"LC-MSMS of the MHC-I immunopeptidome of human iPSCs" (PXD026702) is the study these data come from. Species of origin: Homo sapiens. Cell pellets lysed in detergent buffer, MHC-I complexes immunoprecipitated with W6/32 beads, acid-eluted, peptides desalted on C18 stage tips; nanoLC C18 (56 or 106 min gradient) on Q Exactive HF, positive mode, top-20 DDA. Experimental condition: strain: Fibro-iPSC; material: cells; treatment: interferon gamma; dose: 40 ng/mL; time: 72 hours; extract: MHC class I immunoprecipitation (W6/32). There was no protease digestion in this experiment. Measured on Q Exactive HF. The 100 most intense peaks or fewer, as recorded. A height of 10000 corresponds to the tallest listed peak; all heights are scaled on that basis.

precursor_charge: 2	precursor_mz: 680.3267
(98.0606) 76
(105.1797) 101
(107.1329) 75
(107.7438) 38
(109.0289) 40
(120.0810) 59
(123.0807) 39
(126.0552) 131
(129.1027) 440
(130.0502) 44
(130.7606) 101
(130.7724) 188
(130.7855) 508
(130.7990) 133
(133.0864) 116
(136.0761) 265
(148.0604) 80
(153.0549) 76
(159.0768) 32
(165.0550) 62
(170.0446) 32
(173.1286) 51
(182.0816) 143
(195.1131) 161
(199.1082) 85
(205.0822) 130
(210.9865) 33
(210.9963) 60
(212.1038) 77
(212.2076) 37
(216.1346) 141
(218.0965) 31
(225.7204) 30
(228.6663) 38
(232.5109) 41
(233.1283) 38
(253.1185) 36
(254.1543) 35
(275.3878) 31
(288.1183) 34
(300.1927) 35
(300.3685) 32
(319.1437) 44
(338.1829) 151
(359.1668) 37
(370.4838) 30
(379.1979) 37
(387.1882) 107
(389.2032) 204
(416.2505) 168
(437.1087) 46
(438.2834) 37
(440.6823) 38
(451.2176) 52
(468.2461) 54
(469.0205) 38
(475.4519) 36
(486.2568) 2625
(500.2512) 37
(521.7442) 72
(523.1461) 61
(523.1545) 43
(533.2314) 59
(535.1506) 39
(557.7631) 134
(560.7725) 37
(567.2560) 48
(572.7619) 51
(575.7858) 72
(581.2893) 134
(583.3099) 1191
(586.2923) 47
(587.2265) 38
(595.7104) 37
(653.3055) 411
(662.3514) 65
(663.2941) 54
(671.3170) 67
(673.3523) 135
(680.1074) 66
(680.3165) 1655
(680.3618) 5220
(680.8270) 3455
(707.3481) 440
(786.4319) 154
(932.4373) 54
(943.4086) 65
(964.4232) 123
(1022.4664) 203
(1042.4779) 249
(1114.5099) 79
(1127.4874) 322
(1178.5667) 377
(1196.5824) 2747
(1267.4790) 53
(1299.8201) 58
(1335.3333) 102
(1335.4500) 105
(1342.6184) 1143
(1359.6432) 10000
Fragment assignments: y1 +Y = 182.0816, y2 +R = 338.1829, y4 +WE = 653.3055, y8^2+ = 572.7619, b2 +SK = 216.1346, b3 +Y = 379.1979, b6 +GRD = 707.3481, b8 +WE = 1022.4664, b9 +R = 1178.5667, y7-NH3 = 964.4232, y8-NH3 = 1127.4874, b2-NH3 = 199.1082, precursor-H2O^2+ = 671.3170, precursor = 1359.6432, imm Y = 136.0761
Top hit: SKYGRDWERY - 0.90
Modified residues: none | Molecular formula: C61H86N18O18 | Theoretical neutral mass: 1358.6367 Da | Error: +1.5 ppm | Explained intensity: 35% | Taxon: Homo sapiens | Residues whose order the peaks leave open: S1-K2, G4-D6, W7-E8